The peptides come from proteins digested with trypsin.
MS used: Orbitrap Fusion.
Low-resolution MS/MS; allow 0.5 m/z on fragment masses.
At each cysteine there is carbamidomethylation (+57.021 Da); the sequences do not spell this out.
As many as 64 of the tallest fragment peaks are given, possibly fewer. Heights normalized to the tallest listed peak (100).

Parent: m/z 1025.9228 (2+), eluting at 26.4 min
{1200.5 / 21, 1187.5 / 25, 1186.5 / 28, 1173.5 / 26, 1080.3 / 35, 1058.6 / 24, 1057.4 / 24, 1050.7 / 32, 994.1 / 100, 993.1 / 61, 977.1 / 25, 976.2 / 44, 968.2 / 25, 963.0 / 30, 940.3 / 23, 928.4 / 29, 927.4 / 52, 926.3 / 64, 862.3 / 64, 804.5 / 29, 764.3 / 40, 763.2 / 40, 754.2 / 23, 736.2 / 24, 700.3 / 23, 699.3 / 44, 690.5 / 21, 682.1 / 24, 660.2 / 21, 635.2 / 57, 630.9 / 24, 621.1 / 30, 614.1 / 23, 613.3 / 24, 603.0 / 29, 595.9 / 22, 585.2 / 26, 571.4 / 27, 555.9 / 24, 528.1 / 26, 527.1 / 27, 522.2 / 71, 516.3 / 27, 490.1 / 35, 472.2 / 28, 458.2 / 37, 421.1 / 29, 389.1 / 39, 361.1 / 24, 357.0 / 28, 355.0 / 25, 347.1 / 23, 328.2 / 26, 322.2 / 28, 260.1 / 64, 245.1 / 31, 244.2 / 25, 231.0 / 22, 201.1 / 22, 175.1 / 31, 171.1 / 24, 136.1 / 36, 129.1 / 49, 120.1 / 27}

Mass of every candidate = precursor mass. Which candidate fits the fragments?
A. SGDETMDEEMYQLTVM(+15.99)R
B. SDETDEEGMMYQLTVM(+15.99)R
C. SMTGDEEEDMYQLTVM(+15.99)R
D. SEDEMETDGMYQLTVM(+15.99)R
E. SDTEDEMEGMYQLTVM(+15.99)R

A

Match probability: 99%
Peak annotations: 136.1 Imm-Y; 175.1 y(1); 260.1 b(3); 322.2 y(2); 361.1 a(4); 389.1 b(4); 421.1 y(3); 472.2 b(5)-H2O; 490.1 b(5); 522.2 y(4); 603.0 b(6)-H2O; 621.1 b(6); 635.2 y(5); 736.2 b(7); 763.2 y(6); 926.3 y(7); 976.2 b(9)-H2O; 977.1 b(9)-H2O isotope; 994.1 b(9); 1057.4 y(8); 1186.5 y(9); 1187.5 y(9) isotope